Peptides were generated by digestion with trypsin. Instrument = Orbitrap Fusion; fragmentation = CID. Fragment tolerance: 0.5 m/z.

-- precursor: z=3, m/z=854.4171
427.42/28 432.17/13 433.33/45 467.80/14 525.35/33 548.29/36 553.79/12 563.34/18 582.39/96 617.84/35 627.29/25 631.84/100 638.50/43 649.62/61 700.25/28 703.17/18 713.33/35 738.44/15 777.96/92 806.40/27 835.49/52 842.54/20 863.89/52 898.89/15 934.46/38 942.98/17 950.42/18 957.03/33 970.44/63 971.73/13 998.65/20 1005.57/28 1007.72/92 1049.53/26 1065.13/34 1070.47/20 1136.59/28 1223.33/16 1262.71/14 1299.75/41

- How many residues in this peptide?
  Length: 19 residues.

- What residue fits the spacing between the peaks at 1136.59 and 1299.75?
  For a gap of 163.16, the match is tyrosine (Y), with residue mass 163.06.

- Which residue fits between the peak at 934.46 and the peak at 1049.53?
  Here the gap is 115.07, a match for aspartate (D) with its residue mass of 115.03.

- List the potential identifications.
  (tmt)-GLYHYADGGVYEGDWTDGK(tmt) (very high, 99%)

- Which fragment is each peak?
  432.17 is b5²⁺ | 433.33 is y2 | 467.80 is b6²⁺ | 525.35 is b7²⁺ | 548.29 is y3 | 553.79 is b8²⁺ | 563.34 is b3 | 582.39 is b9²⁺ | 631.84 is b10²⁺ | 649.62 is y4 | 700.25 is y10²⁺ or b4 | 713.33 is b11²⁺ | 777.96 is b12²⁺ | 806.40 is b13²⁺ | 835.49 is y5 | 863.89 is b14²⁺ | 934.46 is b6 | 950.42 is y6 | 957.03 is b15²⁺ | 998.65 is b16-H2O²⁺ | 1007.72 is b16²⁺ or y7 | 1049.53 is b7 | 1065.13 is b17²⁺ | 1136.59 is y8 | 1262.71 is b10 | 1299.75 is y9

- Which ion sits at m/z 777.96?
  For m/z 777.96, the assignment is b12²⁺: the first 12 residues (GLYHYADGGVYE), charge 2+.

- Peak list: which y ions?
  y2, y3, y4, y5, y6, y8 and y9.